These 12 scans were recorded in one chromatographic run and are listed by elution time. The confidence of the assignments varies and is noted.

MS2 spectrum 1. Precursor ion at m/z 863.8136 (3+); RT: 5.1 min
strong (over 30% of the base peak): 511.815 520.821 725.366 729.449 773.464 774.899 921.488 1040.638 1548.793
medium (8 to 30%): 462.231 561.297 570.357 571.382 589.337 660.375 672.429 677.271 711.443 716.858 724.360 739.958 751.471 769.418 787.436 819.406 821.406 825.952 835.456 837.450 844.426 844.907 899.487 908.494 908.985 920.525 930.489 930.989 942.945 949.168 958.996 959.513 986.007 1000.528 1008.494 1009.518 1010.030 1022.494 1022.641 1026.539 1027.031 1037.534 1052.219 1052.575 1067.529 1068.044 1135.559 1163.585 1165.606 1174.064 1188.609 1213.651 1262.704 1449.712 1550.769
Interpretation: ISFLQAIFGDEVEVPTLGTPLTLK with an M+1 precursor (prob. 0.90)
Elemental formula: C121H194N26O36 | Intensity explained: 42% | Precursor neutral mass: 2588.419 Da (M+1 peak)
Peak annotations:
| m/z | ion |
|---|---|
| 729.449 | y7 |
| 1040.638 | y10 |
| 520.821 | y10^2 |
| 1548.793 | b14 |
| 773.464 | b7 |
| 511.815 | y10-18^2 |
| 672.429 | y6 |
| 920.525 | b8 |
| 908.494 | y17^2 |
| 571.382 | y5 |
| 825.952 | y16-18^2 |
| 1449.712 | b13 |
| 899.487 | y17-18^2 |
| 570.357 | y11^2 |
| 711.443 | y7-18 |
| 660.375 | b6 |
| 589.337 | b5 |

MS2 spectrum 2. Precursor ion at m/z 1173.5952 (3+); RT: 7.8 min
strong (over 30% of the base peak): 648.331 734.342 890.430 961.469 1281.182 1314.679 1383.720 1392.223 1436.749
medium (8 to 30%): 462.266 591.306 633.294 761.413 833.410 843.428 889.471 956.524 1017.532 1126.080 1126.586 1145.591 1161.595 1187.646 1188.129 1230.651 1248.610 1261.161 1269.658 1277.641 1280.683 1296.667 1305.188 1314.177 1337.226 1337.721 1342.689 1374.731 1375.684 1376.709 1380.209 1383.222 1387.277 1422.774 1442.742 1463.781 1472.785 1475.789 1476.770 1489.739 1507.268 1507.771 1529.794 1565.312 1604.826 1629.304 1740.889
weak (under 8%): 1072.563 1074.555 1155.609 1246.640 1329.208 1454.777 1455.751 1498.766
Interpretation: AEVVGTVFESIVDHASVLSNTLSSIAGVTENQSR with an M+2 precursor (prob. 0.75); or AEVVGTVFESIVDHASVLSN[Deamidated]TLSSIAGVTENQSR with an M+1 precursor (prob. 0.15)
Either deamidation, or the instrument picked a heavier isotope.
Precursor neutral mass: 3517.764 Da (M+2 peak)
Peak annotations, taking the likeliest candidate:
| m/z | ion |
|---|---|
| 734.342 | y6 |
| 890.430 | y8 |
| 961.469 | y9 |
| 1383.720 | b28-17^2 |
| 1392.223 | b28^2 |
| 1314.679 | b26^2 iso1 |
| 1383.222 | b28-18^2 |
| 1507.771 | b30^2 iso1 |
| 1269.658 | b25-18^2 |
| 1314.177 | b26^2 |
| 1248.610 | y12 |
| 1126.586 | b22-18^2 iso1 |
| 1740.889 | b17 |
| 1017.532 | y20^2 |
| 833.410 | y7 |
| 1442.742 | b29^2 |
| 633.294 | y5 |
| 1342.689 | b27^2 |
| 1507.268 | b30^2 |
| 1126.080 | b22-18^2 |
| 1074.555 | y10 |
| 1498.766 | b30-17^2 |

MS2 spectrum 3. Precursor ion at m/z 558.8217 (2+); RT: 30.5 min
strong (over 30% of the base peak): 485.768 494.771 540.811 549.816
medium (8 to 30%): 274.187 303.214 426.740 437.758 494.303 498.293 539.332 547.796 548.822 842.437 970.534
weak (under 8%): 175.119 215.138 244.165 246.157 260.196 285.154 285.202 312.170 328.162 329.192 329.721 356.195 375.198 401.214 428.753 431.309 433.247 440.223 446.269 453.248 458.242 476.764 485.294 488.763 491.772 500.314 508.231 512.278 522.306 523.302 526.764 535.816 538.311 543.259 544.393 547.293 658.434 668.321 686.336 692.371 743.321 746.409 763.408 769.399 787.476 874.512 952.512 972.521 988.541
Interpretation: EISQ[Deamidated]NIKRK (prob. 0.99)
Elemental formula: C47H85N15O16 | Error: -0.9 ppm | Intensity explained: 43% | Precursor neutral mass: 1115.629 Da
Peak annotations:
| m/z | ion |
|---|---|
| 549.816 | prec-18^2 |
| 485.768 | b8^2 |
| 437.758 | y7^2 |
| 494.303 | y8^2 |
| 303.214 | y2 |
| 970.534 | b8 |
| 874.512 | y7 |
| 658.434 | y5 |
| 431.309 | y3 |
| 428.753 | y7-18^2 |
| 476.764 | b8-18^2 |
| 668.321 | b6-18 |
| 215.138 | a2 |
| 285.202 | y2-18 |
| 485.294 | y8-18^2 |
| 544.393 | y4 |
| 686.336 | b6 |
| 329.721 | y5^2 |
| 787.476 | y6 |
| 952.512 | b8-18 |

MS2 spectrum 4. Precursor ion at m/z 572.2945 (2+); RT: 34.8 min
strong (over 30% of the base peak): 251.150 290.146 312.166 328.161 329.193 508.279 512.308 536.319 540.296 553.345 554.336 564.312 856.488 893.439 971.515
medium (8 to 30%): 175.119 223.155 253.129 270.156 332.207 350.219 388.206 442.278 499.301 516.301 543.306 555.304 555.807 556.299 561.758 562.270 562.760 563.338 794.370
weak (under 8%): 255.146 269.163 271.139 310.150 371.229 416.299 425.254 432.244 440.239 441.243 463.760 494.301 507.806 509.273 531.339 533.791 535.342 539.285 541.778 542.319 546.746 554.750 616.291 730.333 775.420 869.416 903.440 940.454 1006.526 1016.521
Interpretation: HLVSGEM[Oxidation]VAGK (prob. 0.99)
Elemental formula: C48H82N14O16S | Error: -0.8 ppm | Intensity explained: 20% | Precursor neutral mass: 1142.574 Da | Cleavage: one end was not made by the enzyme
Peak annotations:
| m/z | ion |
|---|---|
| 893.439 | y9 |
| 540.296 | prec-64^2 |
| 251.150 | b2 |
| 794.370 | y8 |
| 332.207 | b3-18 |
| 350.219 | b3 |
| 223.155 | a2 |
| 1006.526 | y10 |
| 940.454 | b9 |
| 869.416 | b8 |

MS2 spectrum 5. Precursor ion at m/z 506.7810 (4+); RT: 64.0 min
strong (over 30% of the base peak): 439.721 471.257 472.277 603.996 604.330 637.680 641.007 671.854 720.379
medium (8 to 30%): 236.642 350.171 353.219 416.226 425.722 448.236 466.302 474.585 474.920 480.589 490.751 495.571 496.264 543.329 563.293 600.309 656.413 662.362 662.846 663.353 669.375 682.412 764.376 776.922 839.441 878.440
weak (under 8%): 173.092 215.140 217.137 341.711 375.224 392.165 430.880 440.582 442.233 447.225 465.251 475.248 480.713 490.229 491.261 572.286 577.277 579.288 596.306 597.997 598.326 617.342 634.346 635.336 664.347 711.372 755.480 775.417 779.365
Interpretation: LTEILKQQ[Deamidated]HYSPLPVEK (prob. 0.30); or LTEILKQ[Deamidated]QHYSPLPVEK (prob. 0.25)
Same sequence; the site is what is uncertain.
Precursor neutral mass: 2023.095 Da
Peak annotations, taking the likeliest candidate:
| m/z | ion |
|---|---|
| 472.277 | y4 |
| 671.854 | b11^2 |
| 604.330 | y15^3 iso1 |
| 637.680 | y16^3 |
| 603.996 | y15^3 |
| 720.379 | b12^2 |
| 236.642 | y4^2 |
| 776.922 | b13^2 |
| 480.589 | b12^3 |
| 448.236 | b11^3 |
| 663.353 | b11-18^2 iso1 |
| 662.846 | b11-18^2 |
| 682.412 | y6 |
| 711.372 | b12-18^2 |
| 341.711 | y6^2 |
| 775.417 | y13-18^2 |
| 375.224 | y3 |
| 215.140 | b2 |

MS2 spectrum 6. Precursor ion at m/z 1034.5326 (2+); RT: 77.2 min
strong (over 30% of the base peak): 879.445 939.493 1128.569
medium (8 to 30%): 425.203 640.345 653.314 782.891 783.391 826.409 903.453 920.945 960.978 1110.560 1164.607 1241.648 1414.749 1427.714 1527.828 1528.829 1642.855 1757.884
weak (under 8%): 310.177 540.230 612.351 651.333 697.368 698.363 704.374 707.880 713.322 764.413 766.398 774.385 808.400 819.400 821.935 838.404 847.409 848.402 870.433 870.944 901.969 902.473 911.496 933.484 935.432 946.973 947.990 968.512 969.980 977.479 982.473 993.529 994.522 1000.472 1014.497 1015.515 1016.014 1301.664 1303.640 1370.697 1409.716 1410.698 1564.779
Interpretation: LLFEHGEIPQHIIDDYK with an M+1 precursor (prob. 0.99)
Elemental formula: C96H143N23O28 | Intensity explained: 91% | Precursor neutral mass: 2067.051 Da (M+1 peak)
Peak annotations:
| m/z | ion |
|---|---|
| 1128.569 | y9 |
| 939.493 | b8 |
| 879.445 | b15^2 |
| 826.409 | b7 |
| 1427.714 | y12 |
| 960.978 | b16^2 |
| 783.391 | y13^2 iso1 |
| 1642.855 | b14 |
| 782.891 | y13^2 |
| 1757.884 | b15 |
| 1241.648 | y10 |
| 653.314 | y5 |
| 640.345 | b5 |
| 1414.749 | b12 |
| 920.945 | y15^2 |
| 1528.829 | b13 iso1 |
| 903.453 | y7 |
| 1527.828 | b13 |
| 1110.560 | y9-18 |
| 425.203 | y3 |
| 1164.607 | b10 |
| 911.496 | a8 |
| 540.230 | y4 |
| 766.398 | y6 |
| 1301.664 | b11 |
| 1564.779 | y13 |
| 697.368 | b6 |
| 707.880 | b12^2 |
| 612.351 | a5 |
| 1370.697 | y11 |
| 310.177 | y2 |
| 1014.497 | y8-17 |
| 847.409 | y14^2 |
| 821.935 | b14^2 |
| 651.333 | b11^2 |
| 704.374 | int PQHIID |
| 870.944 | b15-17^2 |
| 977.479 | y16^2 |
| 808.400 | b7-18 |
| 838.404 | y14-18^2 |
| 774.385 | y13-17^2 |
| 870.433 | b15-18^2 |
| 1410.698 | y12-17 |
| 1409.716 | y12-18 |
| 764.413 | b13^2 |

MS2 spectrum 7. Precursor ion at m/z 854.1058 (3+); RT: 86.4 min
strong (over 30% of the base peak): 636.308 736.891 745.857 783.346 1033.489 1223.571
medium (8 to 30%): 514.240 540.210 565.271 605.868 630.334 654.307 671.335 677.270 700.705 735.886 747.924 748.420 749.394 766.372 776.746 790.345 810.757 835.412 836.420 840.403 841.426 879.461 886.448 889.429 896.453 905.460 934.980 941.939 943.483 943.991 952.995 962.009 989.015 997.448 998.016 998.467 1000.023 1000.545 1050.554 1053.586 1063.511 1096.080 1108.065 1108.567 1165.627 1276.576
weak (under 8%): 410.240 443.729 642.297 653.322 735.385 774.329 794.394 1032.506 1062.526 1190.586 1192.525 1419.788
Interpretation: ETLDTLQGLDRGPYLHLAFGGER with an M+2 precursor (prob. 0.99)
Elemental formula: C113H176N32O36 | Intensity explained: 38% | Precursor neutral mass: 2559.296 Da (M+2 peak)
Peak annotations:
| m/z | ion |
|---|---|
| 736.891 | y13^2 |
| 636.308 | y6 |
| 879.461 | y16^2 |
| 749.394 | y7 |
| 943.991 | y17^2 iso1 |
| 1108.567 | y20^2 iso1 |
| 630.334 | y11^2 |
| 886.448 | y8 |
| 896.453 | b16-18^2 |
| 943.483 | y17^2 |
| 952.995 | b17-18^2 |
| 565.271 | y5 |
| 905.460 | b16^2 |
| 962.009 | b17^2 |
| 1000.023 | y18^2 |
| 1050.554 | y19^2 |
| 1108.065 | y20^2 |
| 840.403 | b8-18 |
| 776.746 | y21^3 |
| 989.015 | b18-17^2 |
| 934.980 | y17-17^2 |
| 443.729 | y8^2 |
| 1062.526 | b19-17^2 |
| 794.394 | y14^2 |

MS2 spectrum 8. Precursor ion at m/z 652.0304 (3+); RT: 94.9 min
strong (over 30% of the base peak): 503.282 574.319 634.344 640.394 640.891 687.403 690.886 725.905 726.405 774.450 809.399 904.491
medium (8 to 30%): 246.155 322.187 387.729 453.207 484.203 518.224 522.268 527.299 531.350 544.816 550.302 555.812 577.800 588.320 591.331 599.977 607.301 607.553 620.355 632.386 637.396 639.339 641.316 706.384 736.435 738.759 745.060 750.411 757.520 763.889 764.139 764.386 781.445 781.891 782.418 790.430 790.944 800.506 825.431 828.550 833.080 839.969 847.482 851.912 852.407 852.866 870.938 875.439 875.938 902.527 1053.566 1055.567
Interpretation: KIPSQ[Deamidated]DLEELLIAQVEK (prob. 0.35)
Precursor neutral mass: 1953.069 Da
Peak annotations:
| m/z | ion |
|---|---|
| 726.405 | b13^2 |
| 634.344 | b11^2 |
| 687.403 | y6 |
| 574.319 | y5 |
| 690.886 | b12^2 |
| 503.282 | y4 |
| 904.491 | b16^2 |
| 577.800 | b10^2 |
| 839.969 | b15^2 |
| 790.430 | b14^2 |

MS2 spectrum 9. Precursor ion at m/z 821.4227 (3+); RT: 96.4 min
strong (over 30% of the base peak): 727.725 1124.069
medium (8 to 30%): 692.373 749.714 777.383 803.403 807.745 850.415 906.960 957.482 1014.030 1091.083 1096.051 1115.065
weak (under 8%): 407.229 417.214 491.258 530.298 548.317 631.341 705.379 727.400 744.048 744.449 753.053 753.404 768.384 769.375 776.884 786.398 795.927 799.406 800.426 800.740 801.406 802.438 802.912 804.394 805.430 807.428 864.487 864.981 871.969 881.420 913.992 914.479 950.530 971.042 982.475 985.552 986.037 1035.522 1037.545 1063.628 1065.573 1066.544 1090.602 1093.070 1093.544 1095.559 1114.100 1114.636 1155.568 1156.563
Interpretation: TIGYLTIFTDVTAHTHLDEVSK with an M+1 precursor (prob. 0.90)
Elemental formula: C111H173N27O36 | Intensity explained: 49% | Precursor neutral mass: 2461.246 Da (M+1 peak)
Peak annotations:
| m/z | ion |
|---|---|
| 1124.069 | y20^2 |
| 957.482 | y17^2 |
| 1014.030 | y18^2 |
| 749.714 | y20^3 |
| 850.415 | y15^2 |
| 906.960 | y16^2 |
| 1115.065 | y20-18^2 |
| 1096.051 | y19^2 iso1 |
| 777.383 | y14^2 iso1 |
| 1095.559 | y19^2 |
| 530.298 | b5-18 |
| 776.884 | y14^2 |
| 417.214 | b4-18 |
| 631.341 | b6-18 |

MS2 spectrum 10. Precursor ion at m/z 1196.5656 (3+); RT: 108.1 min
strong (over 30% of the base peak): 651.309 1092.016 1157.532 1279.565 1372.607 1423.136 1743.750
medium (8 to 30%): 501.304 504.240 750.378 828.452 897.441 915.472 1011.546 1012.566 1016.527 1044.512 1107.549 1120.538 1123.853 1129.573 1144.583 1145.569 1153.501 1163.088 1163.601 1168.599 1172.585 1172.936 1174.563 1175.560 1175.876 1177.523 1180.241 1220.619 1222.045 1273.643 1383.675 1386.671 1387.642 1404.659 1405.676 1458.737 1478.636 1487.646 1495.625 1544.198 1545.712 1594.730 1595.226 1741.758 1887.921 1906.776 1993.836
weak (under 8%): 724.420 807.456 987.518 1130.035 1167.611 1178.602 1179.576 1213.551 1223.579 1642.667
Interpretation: VTVVTLETWDEMPADDLEIEDAVHEGAEFAVR with an M+1 precursor (prob. 0.90)
Elemental formula: C157H240N38O56S | Intensity explained: 43% | Precursor neutral mass: 3586.675 Da (M+1 peak)
Peak annotations:
| m/z | ion |
|---|---|
| 1092.016 | y20^2 |
| 1279.565 | y23^2 |
| 1157.532 | y21^2 |
| 1372.607 | y24^2 |
| 1423.136 | y25^2 |
| 1487.646 | y26^2 |
| 1595.226 | y28^2 iso1 |
| 1011.546 | b9-18 |
| 1222.045 | y22^2 |
| 1386.671 | b12-18 |
| 1404.659 | b12 |
| 1544.198 | y27^2 |
| 1594.730 | y28^2 |
| 1478.636 | y26-18^2 |
| 1273.643 | b11 |
| 1144.583 | b10 |
| 724.420 | b7-18 |
| 1213.551 | y22-17^2 |

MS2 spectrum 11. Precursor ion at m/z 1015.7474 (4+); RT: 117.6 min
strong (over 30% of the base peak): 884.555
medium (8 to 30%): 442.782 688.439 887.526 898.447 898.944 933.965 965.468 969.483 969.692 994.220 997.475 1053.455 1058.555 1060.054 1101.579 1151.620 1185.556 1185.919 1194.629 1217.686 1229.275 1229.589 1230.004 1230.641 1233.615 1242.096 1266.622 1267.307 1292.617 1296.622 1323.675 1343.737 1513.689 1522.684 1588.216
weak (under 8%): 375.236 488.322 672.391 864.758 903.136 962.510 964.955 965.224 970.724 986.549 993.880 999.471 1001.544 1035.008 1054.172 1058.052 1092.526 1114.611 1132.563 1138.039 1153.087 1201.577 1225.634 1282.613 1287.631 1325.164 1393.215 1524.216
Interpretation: ALPNMAVMRPADANETLAAMDWITEQ[Deamidated]DSMPVSLILSR with an M+1 precursor (prob. 0.85); or ALPNMAVMRPADANETLAAMDWITEQDSMPVSLILSR with an M+2 precursor (prob. 0.05)
Either deamidation, or the instrument picked a heavier isotope.
Elemental formula: C174H284N46O57S4 | Intensity explained: 41% | Precursor neutral mass: 4058.960 Da (M+1 peak)
Peak annotations, taking the likeliest candidate:
| m/z | ion |
|---|---|
| 884.555 | y8 |
| 969.483 | b19^2 |
| 933.965 | b18^2 |
| 1185.556 | b22^2 |
| 1513.689 | b28-18^2 |
| 1588.216 | b29^2 |
| 1242.096 | b23^2 |
| 898.944 | b17^2 iso1 |
| 1292.617 | b24^2 |
| 688.439 | y6 |
| 898.447 | b17^2 |
| 442.782 | y8^2 |
| 1522.684 | b28^2 |
| 375.236 | y3 |
| 488.322 | y4 |
| 1132.563 | y20^2 |
| 1035.008 | b20^2 |
| 1092.526 | b21^2 |

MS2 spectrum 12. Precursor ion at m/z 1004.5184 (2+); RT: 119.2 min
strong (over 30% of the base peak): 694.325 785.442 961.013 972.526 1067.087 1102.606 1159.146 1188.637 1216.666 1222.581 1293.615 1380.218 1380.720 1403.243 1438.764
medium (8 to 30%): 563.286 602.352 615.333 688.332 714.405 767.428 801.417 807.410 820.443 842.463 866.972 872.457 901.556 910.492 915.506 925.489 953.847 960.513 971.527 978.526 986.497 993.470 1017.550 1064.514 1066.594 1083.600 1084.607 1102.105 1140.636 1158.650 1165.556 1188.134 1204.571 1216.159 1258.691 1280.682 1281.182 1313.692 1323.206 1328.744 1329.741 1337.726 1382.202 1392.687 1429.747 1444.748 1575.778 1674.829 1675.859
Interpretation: SSLDLVVAGTADAIMMVEGK with an M+1 precursor (prob. 0.90)
Elemental formula: C85H147N21O30S2 | Intensity explained: 30% | Precursor neutral mass: 2007.022 Da (M+1 peak)
Peak annotations:
| m/z | ion |
|---|---|
| 1222.581 | y12 |
| 785.442 | b8 |
| 694.325 | y6 |
| 1293.615 | y13 |
| 1392.687 | y14 |
| 1064.514 | y10 |
| 993.470 | y9 |
| 1674.829 | b17 |
| 1313.692 | b14 |
| 767.428 | b8-18 |
| 714.405 | b7 |
| 563.286 | y5 |
| 688.332 | y14-17^2 |
| 1165.556 | y11 |
| 807.410 | y7 |
| 615.333 | b6 |
| 842.463 | b9 |
| 1204.571 | y12-18 |
| 1444.748 | b15 |
| 925.489 | b10-18 |
| 1575.778 | b16 |

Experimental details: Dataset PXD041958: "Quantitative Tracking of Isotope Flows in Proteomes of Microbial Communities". Digestion: trypsin. The instrument in this experiment was LTQ Orbitrap Velos; ions were fragmented by CID.